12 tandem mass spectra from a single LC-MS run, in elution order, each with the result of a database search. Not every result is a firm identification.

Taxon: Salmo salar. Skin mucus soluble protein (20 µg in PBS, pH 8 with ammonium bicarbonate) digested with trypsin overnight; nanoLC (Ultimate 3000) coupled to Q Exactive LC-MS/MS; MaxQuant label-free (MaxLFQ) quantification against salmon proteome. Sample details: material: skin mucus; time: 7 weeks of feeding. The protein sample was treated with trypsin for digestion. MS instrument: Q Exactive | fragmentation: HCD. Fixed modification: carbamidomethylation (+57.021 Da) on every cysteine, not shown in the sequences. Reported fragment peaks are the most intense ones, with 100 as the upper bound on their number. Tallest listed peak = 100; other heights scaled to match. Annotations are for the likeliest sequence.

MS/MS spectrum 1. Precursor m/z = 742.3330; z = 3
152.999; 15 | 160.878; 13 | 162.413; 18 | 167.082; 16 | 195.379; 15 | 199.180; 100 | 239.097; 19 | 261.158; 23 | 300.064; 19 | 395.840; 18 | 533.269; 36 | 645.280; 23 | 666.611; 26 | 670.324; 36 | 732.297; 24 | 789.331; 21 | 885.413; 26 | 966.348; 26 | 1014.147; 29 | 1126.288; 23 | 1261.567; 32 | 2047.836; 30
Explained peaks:
  199.180 a(2)
  533.269 y(6)
  670.324 y(7)
  1261.567 y(13)
  666.611 y(19)³⁺
  885.413 y(9)
  261.158 y(3)
Candidates, best first: {"IIPGFM[+15.9949]CQGGDFTNHNGTGGK picked at isotope +1": "medium, 80%", "IIP[+15.9949]GFMCQGGDFTNHNGTGGK picked at isotope +1": "very low, 5%"}

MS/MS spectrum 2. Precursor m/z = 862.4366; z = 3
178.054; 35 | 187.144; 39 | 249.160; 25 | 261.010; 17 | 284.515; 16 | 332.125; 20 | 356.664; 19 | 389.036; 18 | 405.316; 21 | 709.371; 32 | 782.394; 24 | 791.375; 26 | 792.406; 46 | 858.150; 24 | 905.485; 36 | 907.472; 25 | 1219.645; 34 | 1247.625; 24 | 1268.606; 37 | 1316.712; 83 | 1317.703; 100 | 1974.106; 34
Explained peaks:
  1316.712 y(14)
  792.406 y(8)
  187.144 a(2)
  1268.606 b(12)
  905.485 y(9)
  1219.645 y(13)
Candidates, best first: {"TIEDPGRSAGFHPSGAVLAVGTMTGR picked at isotope +1": "low, 60%"}

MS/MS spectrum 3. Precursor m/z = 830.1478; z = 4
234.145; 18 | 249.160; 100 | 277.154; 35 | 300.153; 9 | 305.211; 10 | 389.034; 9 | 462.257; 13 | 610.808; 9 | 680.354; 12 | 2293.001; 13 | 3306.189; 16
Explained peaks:
  249.160 a(2)
  277.154 b(2)
  234.145 y(2)
  462.257 y(4)
  680.354 y(6)
  300.153 AEV internal
Candidates, best first: {"YLAEVASGDDKTATIEHSQEAYQQAFDISK picked at isotope +2": "low, 60%"}

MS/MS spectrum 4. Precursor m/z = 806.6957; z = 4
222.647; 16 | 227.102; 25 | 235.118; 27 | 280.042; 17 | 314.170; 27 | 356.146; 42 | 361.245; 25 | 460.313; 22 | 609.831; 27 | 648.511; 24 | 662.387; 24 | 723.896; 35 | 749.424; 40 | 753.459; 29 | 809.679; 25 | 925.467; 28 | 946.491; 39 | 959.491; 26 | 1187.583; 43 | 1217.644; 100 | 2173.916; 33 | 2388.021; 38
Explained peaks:
  1217.644 y(11)
  356.146 PEE internal
  749.424 y(7)
  361.245 y(3)
  662.387 y(6)
  460.313 y(4)
Candidates, best first: {"KSKPHIQVDIGGGQLKTFAPEEISAMVLTK picked at isotope +1": "low, 60%"}

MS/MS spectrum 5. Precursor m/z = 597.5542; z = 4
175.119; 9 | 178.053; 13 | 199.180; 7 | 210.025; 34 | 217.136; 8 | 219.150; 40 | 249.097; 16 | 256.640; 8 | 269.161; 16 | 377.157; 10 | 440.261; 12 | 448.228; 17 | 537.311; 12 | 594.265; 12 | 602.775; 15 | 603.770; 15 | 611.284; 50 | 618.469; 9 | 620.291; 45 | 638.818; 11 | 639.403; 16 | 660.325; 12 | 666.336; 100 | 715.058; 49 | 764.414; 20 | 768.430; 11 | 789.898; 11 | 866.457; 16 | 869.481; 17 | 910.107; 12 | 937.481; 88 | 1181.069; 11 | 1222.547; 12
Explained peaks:
  666.336 y(5)
  937.481 y(8)
  611.284 b(11)-H2O²⁺
  620.291 b(11)²⁺
  448.228 y(3)
  249.097 b(2)-NH3
  866.457 y(7)
  1222.547 b(11)-NH3
  377.157 b(3)-NH3
  175.119 y(1)
Candidates, best first: {"QHQQGKETSTNPIASIFAWSR picked at isotope +1": "fairly high, 90%"}

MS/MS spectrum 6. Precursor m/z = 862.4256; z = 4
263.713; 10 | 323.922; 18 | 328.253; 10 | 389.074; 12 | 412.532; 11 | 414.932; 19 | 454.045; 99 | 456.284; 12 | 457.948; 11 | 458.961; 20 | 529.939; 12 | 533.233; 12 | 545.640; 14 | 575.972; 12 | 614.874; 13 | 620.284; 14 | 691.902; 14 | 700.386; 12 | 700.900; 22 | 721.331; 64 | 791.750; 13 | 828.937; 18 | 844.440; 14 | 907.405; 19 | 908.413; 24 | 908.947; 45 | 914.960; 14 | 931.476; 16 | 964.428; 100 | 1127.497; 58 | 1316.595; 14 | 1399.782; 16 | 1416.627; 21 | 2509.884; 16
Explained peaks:
  964.428 y(8)
  721.331 y(6)
  1127.497 y(9)
  908.947 b(16)²⁺
  908.413 y(7) isotope
  1416.627 y(12)
  907.405 y(7)
  828.937 b(15)²⁺
  1399.782 b(13)
  620.284 y(5)
  700.386 b(13)²⁺
  456.284 b(4)
Candidates, best first: {"VEKVTVSNRLVSSPCCIVTSTYGWTANMER picked at isotope +2": "fairly high, 85%"}

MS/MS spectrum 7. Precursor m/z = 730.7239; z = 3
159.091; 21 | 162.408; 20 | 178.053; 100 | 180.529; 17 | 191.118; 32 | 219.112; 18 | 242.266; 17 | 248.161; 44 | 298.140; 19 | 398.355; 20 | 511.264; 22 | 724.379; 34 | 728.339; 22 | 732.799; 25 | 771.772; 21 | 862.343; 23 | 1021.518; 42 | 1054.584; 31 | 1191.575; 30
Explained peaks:
  248.161 y(2)
  1021.518 y(9)
  724.379 y(6)
  191.118 a(2)
  1054.584 b(12)
  511.264 y(9)²⁺
  298.140 PAE internal
  219.112 b(2)
Candidates, best first: {"AFGPGLKGGLVGNPAEFTIDTK picked at isotope +1": "low, 60%"}

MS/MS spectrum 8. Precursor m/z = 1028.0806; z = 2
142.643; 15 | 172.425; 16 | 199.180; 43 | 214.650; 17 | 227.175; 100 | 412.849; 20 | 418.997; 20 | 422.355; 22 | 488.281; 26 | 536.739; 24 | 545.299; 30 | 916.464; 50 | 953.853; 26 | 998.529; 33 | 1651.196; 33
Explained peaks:
  227.175 b(2)
  916.464 y(9)
  199.180 a(2)
  998.529 y(10)-NH3
  545.299 y(6)
  488.281 y(5)
Candidates, best first: {"ILLEQQSLLVEELGGVGQK picked at isotope +2": "low, 60%"}

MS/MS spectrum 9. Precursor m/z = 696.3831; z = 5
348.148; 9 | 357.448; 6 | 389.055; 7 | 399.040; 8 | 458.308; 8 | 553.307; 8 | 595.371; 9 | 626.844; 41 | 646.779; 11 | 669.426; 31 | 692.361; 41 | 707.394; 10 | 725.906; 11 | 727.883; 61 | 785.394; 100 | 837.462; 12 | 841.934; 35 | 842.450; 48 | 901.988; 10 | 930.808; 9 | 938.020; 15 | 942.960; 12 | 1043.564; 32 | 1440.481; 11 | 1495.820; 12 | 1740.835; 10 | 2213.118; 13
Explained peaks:
  1043.564 y(9)
  669.426 b(7)
  837.462 y(14)²⁺
  901.988 y(15)²⁺
  707.394 y(12)²⁺
  595.371 y(5)
  458.308 y(4)
Candidates, best first: {"KVAVITGITGQDGSYLAEFLLEKGYEVHGILR picked at isotope +1": "low, 60%"}

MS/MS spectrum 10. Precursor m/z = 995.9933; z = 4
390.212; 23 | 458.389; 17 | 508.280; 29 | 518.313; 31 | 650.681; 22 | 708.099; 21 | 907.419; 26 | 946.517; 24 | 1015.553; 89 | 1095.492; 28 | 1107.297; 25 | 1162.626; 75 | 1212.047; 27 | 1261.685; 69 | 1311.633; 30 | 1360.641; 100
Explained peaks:
  1015.553 b(10)
  1162.626 b(11)
  1261.685 b(12)
  518.313 y(4)
  1311.633 y(11)
  508.280 b(10)²⁺
  390.212 y(3)
Candidates, best first: {"KIGYNPATVAFVPISGWHGDNMLEASANMGWFKGWK picked at isotope +1": "low, 50%", "KIGYNPATVAFVPISGWHGDN[+0.9840]MLEASANMGWFKGWK": "very low, 5%"}

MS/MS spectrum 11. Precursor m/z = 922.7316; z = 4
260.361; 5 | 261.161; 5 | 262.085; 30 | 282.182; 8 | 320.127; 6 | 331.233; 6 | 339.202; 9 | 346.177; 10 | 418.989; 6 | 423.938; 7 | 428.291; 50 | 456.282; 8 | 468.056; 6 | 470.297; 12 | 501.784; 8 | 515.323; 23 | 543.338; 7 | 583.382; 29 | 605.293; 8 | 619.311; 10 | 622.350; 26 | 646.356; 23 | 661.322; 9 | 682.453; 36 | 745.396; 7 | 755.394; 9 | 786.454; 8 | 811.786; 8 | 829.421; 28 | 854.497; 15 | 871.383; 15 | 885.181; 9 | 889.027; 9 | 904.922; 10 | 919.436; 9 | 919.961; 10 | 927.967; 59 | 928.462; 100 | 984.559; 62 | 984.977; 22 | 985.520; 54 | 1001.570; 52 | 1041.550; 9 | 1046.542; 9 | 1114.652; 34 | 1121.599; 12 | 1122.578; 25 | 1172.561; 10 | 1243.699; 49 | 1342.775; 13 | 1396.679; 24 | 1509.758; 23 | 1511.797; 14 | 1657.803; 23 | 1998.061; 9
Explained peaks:
  928.462 y(16)²⁺ isotope
  984.559 y(9)
  927.967 y(16)²⁺
  1001.570 b(9)
  428.291 y(4)
  1243.699 b(11)
  682.453 b(6)
  1114.652 b(10)
  262.085 TC internal
  583.382 b(5)
  622.350 b(11)²⁺
  1396.679 y(12)
  646.356 y(6)
  1509.758 y(13)
  515.323 y(5)
  984.977 y(17)²⁺
  854.497 b(8)
  1342.775 b(12)
  1121.599 y(10)
  470.297 b(4)
  346.177 PTF internal
  339.202 PQI internal
  919.436 y(16)-NH3²⁺
  755.394 y(13)²⁺
  1041.550 y(18)²⁺
  282.182 PLA internal
  456.282 DKLV internal
  320.127 GDF internal
  331.233 y(3)
  261.161 FL internal
Candidates, best first: {"LLDKLVGDFLEVTCINPTFICDHPQIMSPLAK picked at isotope +3": "fairly high, 95%"}

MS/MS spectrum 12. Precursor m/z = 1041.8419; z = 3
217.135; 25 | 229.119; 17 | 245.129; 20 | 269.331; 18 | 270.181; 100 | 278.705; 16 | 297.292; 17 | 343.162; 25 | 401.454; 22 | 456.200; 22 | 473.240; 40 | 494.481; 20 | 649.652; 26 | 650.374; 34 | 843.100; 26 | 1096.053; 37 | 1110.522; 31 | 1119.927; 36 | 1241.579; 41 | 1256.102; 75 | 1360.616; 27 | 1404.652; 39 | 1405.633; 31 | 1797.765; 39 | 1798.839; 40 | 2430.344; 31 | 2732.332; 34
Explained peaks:
  270.181 b(3)
  1256.102 y(20)²⁺
  1241.579 y(10)
  473.240 y(8)-H2O²⁺
  1404.652 y(11)
  1110.522 y(9)
  343.162 IND internal
Candidates, best first: {"VVAINDPFIDLQYMVYMFKYDSTHGR picked at isotope +1": "low, 60%"}